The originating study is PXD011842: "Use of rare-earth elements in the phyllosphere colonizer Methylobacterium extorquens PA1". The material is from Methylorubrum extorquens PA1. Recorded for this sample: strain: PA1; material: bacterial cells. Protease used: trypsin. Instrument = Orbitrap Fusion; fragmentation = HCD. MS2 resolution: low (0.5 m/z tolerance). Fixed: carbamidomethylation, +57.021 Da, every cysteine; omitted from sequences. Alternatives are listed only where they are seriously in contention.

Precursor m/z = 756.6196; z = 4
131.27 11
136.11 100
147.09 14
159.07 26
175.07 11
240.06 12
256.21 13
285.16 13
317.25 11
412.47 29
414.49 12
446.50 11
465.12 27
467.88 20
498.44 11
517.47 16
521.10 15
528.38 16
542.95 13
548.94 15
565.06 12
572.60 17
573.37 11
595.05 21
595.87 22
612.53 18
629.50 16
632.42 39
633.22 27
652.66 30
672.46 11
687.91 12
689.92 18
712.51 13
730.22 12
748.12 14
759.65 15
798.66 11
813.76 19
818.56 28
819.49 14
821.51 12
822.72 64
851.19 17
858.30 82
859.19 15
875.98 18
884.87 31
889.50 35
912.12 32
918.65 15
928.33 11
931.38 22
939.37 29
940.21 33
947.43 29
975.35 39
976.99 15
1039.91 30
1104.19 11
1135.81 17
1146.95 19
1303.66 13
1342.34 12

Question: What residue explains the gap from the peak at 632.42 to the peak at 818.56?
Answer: The step is 186.14; tryptophan (W) has residue mass 186.08 and matches it.

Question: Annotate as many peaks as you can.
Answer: 147.09: y1, 317.25: y3, 446.50: y4, 517.47: y5, 632.42: y6, 818.56: y7, 748.12: y13++, 595.87: b11++, 1303.66: b12, 652.66: b12++, 467.88: b13+++, 822.72: b15++, 548.94: b15+++, 858.30: b16++, 572.60: b16+++, 975.35: b18++, 1039.91: b19++, 813.76: b15-H2O++, 136.11: imm. Y, 159.07: imm. W, 819.49: y7 M+1

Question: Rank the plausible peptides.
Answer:
1) HGVIDDFVAVHIPENAYAEQWDAEGLK | very high

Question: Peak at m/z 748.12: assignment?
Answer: Identity of m/z 748.12: y13++ - the last 13 residues (NAYAEQWDAEGLK), charge 2+.

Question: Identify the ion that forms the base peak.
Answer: The ion imm. Y gives the peak at m/z 136.11; it corresponds to the immonium ion of tyrosine.

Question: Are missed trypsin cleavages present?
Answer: No site was missed.